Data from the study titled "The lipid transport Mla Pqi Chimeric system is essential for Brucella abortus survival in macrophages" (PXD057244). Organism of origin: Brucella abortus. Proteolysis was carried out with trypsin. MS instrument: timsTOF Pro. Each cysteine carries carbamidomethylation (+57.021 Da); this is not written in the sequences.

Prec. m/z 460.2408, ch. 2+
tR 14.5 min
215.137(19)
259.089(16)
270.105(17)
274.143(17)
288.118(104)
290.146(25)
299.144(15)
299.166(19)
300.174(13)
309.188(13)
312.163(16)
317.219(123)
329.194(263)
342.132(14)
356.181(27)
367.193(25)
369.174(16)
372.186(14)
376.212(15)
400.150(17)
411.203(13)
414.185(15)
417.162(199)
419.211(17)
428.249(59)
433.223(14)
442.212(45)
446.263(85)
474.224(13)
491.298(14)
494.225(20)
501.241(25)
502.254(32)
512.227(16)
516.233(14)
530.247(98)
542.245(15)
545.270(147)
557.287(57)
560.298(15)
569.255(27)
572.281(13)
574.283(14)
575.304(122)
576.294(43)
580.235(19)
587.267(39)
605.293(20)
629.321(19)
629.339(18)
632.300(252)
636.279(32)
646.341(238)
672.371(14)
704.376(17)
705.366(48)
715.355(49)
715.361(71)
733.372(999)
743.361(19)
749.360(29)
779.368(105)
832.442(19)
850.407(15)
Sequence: SVSAEELGK (99%)
Formula: C38H66N10O16; Explained intensity: 55%; Backbone bonds with an ion: 6 of 8; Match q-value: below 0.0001; Taxon: Brucella abortus; Observed mass: 918.467 Da
Peak labels: 274.143 (b3); 288.118 (int. SAE); 317.219 (y3); 367.193 (y7 2+); 417.162 (int. SAEE); 428.249 (y4-H2O); 446.263 (y4); 474.224 (b5); 557.287 (y5-H2O); 575.304 (y5); 629.321 (y6-NH3); 646.341 (y6); 715.361 (y7-H2O); 733.372 (y7); 832.442 (y8)
Probable co-eluting peptide: AAFSTDPGR (2+, m/z 461.23): 329.194 (y3); 545.270 (y5); 632.300 (y6); 779.368 (y7); 850.407 (y8)